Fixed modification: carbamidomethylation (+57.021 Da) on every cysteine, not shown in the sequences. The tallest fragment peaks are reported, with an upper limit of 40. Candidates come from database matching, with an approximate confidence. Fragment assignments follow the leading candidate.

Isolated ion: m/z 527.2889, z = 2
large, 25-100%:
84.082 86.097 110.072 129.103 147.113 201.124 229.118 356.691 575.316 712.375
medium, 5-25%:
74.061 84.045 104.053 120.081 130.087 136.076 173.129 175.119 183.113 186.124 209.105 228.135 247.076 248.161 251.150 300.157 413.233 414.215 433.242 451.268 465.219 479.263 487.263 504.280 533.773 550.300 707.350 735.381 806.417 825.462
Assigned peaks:
74.061 imm(T)
84.082 imm(K-NH3)
86.097 imm(L/I)
110.072 imm(H)
129.103 y1-H2O
130.087 y1-NH3
147.113 y1
201.124 a2
209.105 int. HA
229.118 b2
248.161 y2
251.150 int. LH
356.691 y8++
413.233 y9++
433.242 y5
451.268 a4
479.263 b4
504.280 y6
550.300 b5
575.316 y7
712.375 y8
735.381 b8
806.417 b9
825.462 y9
Best match: DLLHAAGGATK
Conf.: near certain, 99%
Modifications: none
Elemental formula: C45H76N14O15
Calculated monoisotopic mass: 1052.5615 Da
Cleavages seen: 8 of 10
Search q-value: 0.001
Species: Segatella baroniae
Measured neutral mass: 1052.563 Da
Peptide ends: one end was not made by the enzyme
Stretches of unproven order: D1-L2

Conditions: The sample was obtained from Segatella baroniae B14. Sample details: strain: B14; material: cells; medium: M2-B. Enzyme used for proteolysis: trypsin. Fragmentation was carried out by HCD, with Q Exactive HF as the instrument.